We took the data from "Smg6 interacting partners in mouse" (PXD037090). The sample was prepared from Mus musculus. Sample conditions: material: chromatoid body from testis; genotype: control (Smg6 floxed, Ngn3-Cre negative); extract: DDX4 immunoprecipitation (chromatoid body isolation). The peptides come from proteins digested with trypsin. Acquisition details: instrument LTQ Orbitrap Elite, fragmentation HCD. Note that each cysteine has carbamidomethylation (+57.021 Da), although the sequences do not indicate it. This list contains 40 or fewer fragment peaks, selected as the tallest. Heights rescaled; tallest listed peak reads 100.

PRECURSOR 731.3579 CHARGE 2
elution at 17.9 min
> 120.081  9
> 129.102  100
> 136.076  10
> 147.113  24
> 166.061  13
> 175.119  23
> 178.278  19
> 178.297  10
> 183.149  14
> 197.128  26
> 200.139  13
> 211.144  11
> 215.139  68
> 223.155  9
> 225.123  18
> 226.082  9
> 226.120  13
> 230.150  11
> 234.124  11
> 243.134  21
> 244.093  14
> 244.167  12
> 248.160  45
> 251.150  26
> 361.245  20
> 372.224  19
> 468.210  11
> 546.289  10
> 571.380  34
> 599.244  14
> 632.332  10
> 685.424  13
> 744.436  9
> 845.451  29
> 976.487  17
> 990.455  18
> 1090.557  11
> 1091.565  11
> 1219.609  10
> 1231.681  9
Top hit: ELENMCNPIITK (confident, 99%)
Formula: C61H104N16O21S2
Monoisotopic mass: 1460.7003 Da
Precursor error: +0.6 ppm
Cleavages seen: 8 of 11
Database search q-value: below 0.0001
Measured neutral mass: 1460.701 Da
Interpreted peaks:
* 147.113 = y1 +K
* 248.160 = y2 +T
* 361.245 = y3 +I
* 571.380 = y5 +PI
* 685.424 = y6 +N
* 845.451 = y7 +C
* 976.487 = y8 +M
* 243.134 = b2 +EL
* 129.102 = y1-H2O
* 230.150 = y2-H2O
* 225.123 = b2-H2O
* 468.210 = b4-H2O
* 599.244 = b5-H2O
* 215.139 = a2
* 183.149 = internal-PI-CO
* 211.144 = internal-PI
* 226.082 = internal-EN-H2O
* 244.093 = internal-EN